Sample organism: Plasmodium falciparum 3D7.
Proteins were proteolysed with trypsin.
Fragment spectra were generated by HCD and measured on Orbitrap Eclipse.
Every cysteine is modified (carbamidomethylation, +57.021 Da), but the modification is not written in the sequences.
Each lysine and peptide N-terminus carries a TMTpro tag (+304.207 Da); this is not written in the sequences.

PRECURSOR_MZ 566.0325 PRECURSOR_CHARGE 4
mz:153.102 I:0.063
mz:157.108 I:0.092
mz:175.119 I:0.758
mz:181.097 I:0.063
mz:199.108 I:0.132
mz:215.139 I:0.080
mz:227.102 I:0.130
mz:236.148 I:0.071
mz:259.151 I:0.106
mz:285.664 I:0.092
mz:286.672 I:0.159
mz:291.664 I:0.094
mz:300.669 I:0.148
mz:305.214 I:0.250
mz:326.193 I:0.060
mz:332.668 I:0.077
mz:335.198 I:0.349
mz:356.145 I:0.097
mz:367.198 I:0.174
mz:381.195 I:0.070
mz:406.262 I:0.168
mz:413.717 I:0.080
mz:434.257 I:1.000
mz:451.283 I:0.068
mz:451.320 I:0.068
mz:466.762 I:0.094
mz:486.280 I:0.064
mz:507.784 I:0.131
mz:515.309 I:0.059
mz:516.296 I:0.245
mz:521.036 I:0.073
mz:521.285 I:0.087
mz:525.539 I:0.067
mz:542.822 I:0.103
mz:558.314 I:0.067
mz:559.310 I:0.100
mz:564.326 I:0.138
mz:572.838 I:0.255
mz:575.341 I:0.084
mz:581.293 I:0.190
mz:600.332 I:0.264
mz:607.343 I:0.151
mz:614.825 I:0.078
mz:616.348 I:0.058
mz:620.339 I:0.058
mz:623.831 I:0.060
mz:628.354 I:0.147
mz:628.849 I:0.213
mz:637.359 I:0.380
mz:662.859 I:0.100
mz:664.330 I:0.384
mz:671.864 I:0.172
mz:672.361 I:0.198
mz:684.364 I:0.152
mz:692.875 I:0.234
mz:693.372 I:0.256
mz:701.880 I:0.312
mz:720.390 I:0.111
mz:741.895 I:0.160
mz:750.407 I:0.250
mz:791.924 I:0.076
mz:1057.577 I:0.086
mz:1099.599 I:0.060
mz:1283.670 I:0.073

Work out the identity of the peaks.
175.119 y1
575.341 y4
466.762 y7++
516.296 y8++
572.838 y9++
637.359 y10++
701.880 y11++
750.407 y12++
434.257 b1
581.293 b2
157.108 y1-H2O
558.314 y4-NH3
507.784 y8-NH3++
564.326 y9-NH3++
628.354 y10-H2O++
628.849 y10-NH3++
692.875 y11-H2O++
693.372 y11-NH3++
741.895 y12-NH3++
791.924 y13-H3PO4++
664.330 b3-H3PO4
406.262 a1
199.108 internal PE-CO
227.102 internal PE
356.145 internal PEE
305.214 whole tag

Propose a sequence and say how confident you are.
EM(+15.99)T(+79.97)PEEIVNSRPFRR (prob. 99%)